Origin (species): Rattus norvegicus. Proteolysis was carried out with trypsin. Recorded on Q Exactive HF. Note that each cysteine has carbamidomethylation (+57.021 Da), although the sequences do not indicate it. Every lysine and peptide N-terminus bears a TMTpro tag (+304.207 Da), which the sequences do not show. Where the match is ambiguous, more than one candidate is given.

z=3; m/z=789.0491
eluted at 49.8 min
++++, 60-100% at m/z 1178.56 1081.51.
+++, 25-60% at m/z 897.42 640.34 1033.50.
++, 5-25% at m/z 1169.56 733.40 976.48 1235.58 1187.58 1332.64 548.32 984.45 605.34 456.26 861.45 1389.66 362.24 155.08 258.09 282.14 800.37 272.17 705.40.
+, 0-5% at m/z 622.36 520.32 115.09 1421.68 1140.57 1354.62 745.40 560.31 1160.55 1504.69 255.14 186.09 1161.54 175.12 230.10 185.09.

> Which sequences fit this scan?
GWGQQDGPGPPSPCPSPSPR
Assignment confidence: 0.99

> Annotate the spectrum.
175.12 = y1; 272.17 = y2; 456.26 = y4; 640.34 = y6; 800.37 = y7; 897.42 = y8; 984.45 = y9; 1081.51 = y10; 1178.56 = y11; 1235.58 = y12; 1332.64 = y13; 1389.66 = y14; 1504.69 = y15; 362.24 = b1; 548.32 = b2; 605.34 = b3; 733.40 = b4; 861.45 = b5; 976.48 = b6; 1033.50 = b7; 1187.58 = b9; 255.14 = y2-17; 1160.55 = y11-18; 1161.54 = y11-17; 1169.56 = b9-18; 520.32 = a2; 705.40 = a4; 155.08 = int(GP); 185.09 = int(PS); 186.09 = int(GQ); 230.10 = int(PC-28); 258.09 = int(PC); 282.14 = int(PPS)

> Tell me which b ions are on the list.
b1, b2, b3, b4, b5, b6, b7 and b9.